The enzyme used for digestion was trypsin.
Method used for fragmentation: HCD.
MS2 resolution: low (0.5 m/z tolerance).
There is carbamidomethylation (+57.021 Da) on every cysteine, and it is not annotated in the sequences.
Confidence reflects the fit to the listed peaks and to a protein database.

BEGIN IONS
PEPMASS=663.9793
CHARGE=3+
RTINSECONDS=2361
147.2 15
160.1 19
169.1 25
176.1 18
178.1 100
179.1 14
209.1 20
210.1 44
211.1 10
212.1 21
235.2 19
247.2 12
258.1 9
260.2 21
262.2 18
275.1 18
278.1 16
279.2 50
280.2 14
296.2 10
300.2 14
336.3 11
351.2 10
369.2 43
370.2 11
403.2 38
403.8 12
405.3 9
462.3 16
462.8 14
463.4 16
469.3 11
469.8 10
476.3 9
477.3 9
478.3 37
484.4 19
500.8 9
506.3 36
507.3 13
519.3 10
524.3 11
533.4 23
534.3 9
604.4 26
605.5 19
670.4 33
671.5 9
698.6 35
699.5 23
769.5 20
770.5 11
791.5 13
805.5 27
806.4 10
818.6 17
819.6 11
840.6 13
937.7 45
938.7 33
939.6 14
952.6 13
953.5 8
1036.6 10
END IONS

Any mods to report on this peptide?
None.

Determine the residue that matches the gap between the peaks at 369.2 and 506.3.
Gap: 137.1 | Match: histidine (H) | Residue mass: 137.1

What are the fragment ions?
[(147.2, "y1"), (262.2, "y2"), (462.3, "y4"), (533.4, "y5"), (670.4, "y6"), (769.5, "y7"), (840.6, "y8"), (937.7, "y9"), (469.3, "y9^2"), (369.2, "b3"), (506.3, "b4"), (805.5, "b7"), (403.2, "b7^2"), (952.6, "b8"), (351.2, "b3-18"), (478.3, "a4"), (370.2, "b3 iso1"), (507.3, "b4 iso1"), (534.3, "y5 iso1"), (671.5, "y6 iso1"), (770.5, "y7 iso1"), (806.4, "b7 iso1"), (938.7, "y9 iso1"), (953.5, "b8 iso1")]

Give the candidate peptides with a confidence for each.
ACHHPSDFTPAVHASLDK (0.99)

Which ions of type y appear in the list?
y1, y2, y4, y5, y6, y7, y8 and y9.

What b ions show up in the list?
b3, b4, b7 and b8.